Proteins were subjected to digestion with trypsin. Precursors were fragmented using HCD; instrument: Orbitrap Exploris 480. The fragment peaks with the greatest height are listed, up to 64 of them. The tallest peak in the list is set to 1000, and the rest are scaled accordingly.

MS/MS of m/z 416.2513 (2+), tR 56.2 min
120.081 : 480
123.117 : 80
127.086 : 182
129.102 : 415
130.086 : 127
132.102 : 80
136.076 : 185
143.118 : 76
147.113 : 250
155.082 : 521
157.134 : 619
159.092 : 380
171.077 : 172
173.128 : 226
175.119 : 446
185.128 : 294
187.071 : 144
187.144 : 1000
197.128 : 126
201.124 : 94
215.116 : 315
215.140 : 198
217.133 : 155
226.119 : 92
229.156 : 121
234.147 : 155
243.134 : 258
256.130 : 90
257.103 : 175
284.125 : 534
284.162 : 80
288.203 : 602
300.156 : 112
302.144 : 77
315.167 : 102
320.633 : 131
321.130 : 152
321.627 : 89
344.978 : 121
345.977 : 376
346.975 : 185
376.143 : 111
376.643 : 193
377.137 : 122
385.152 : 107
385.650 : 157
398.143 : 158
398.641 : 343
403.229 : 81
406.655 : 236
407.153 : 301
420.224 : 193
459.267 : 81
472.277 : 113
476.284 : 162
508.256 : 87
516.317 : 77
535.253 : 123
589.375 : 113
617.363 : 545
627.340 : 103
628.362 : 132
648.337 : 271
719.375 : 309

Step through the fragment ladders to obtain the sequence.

Precursor (2+) at m/z 416.2513: neutral mass 830.488 Da.

y fragments, read from the C-terminus, starting with one water and one proton (19.018):
y1 175.119: +156.101 = R
y2 288.203: +113.084 = L/I
y3 403.229: +115.026 = D
y4 516.317: +113.088 = L/I
y5 617.363: +101.046 = T
From the end of the y ladder to the whole peptide (MH+): 214.13 = possibly L/I + T (order not shown)

Sequence with mass gaps: [gap 214.13]TLDLR. Each L may be isoleucine.

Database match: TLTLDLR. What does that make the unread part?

- TL: calculated 214.132, observed 214.13
Whole peptide: calculated 830.486 Da, measured 830.488.

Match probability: 0.95
Peak labels: 175.119 (y1); 187.144 (a2); 197.128 (b2-H2O); 215.140 (b2); 288.203 (y2); 403.229 (y3); 516.317 (y4); 617.363 (y5)